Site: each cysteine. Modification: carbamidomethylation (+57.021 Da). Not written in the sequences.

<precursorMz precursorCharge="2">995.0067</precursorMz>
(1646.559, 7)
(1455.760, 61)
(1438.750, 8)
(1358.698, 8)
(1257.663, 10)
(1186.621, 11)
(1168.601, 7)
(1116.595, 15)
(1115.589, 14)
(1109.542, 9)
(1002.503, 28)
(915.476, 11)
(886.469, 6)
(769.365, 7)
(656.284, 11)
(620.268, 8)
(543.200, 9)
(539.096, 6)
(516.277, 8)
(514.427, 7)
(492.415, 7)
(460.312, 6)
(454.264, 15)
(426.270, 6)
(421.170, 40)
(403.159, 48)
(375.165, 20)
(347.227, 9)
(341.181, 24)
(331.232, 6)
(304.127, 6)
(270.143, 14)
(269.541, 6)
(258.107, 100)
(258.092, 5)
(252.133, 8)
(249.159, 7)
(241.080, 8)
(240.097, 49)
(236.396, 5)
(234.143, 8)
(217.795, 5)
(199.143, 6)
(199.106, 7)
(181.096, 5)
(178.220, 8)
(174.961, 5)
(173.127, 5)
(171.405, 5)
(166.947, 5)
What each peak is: 234.143 -> y2 | 347.227 -> y3 | 460.312 -> y4 | 915.476 -> y9 | 1002.503 -> y10 | 1115.589 -> y11 | 1186.621 -> y12 | 1257.663 -> y13 | 1358.698 -> y14 | 1455.760 -> y15 | 258.107 -> b2 | 421.170 -> b3 | 240.097 -> b2-H2O | 241.080 -> b2-NH3 | 403.159 -> b3-H2O | 181.096 -> internal-PT-H2O | 199.106 -> internal-PT | 252.133 -> internal-PTA-H2O | 270.143 -> internal-PTA | 341.181 -> internal-PTAA | 454.264 -> internal-PTAAI | 1116.595 -> y11 13C
First choice: EQYIPTAAISTN[-17.0265]GAELLSK
Estimated confidence: fair
Precursor neutral mass: 1987.999 Da

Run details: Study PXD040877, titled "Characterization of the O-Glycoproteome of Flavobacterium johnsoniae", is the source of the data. The sample was prepared from Flavobacterium johnsoniae UW101. Digestion protease: trypsin. Acquired on Orbitrap Fusion Lumos.